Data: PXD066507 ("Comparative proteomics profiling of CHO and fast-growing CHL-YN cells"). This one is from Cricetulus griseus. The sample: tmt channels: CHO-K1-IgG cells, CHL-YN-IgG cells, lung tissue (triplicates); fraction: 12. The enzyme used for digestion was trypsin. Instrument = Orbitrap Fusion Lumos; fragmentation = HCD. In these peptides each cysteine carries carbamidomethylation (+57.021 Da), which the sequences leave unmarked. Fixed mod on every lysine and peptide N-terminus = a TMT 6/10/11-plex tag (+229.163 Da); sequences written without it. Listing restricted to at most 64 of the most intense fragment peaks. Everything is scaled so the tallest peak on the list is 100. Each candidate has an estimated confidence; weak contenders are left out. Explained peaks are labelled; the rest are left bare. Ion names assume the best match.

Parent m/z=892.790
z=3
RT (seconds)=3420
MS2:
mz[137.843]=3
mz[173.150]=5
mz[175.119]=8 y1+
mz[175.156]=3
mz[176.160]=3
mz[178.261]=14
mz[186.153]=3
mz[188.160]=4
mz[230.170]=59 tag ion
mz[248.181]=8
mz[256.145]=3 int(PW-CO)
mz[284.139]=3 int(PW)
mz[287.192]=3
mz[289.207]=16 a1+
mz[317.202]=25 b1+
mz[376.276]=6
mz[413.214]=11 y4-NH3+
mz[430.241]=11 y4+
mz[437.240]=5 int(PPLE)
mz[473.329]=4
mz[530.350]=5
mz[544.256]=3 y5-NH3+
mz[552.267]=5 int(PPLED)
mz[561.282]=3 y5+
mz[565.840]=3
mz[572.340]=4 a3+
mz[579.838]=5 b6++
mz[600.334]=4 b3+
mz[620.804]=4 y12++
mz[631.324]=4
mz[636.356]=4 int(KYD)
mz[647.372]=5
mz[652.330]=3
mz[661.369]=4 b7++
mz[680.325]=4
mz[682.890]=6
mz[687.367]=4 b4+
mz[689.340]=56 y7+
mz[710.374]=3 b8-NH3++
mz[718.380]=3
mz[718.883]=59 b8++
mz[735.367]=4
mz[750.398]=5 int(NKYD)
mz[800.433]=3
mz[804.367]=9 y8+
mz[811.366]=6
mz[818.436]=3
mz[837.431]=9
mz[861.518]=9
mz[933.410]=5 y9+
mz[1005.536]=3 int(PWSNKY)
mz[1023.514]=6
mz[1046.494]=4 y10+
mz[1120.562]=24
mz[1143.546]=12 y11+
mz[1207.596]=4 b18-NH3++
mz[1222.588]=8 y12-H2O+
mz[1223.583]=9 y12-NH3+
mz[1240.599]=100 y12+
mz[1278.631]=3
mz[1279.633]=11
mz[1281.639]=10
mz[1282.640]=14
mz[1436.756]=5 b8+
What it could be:
#1 SPWSNKYDPPLEDGAMPSAR (0.99)
PTMs: only the fixed ones
Elemental formula: C113[13C]8H184N28[15N]2O36S
Calculated mass: 2675.3419 Da
Measured neutral mass: 2675.348 Da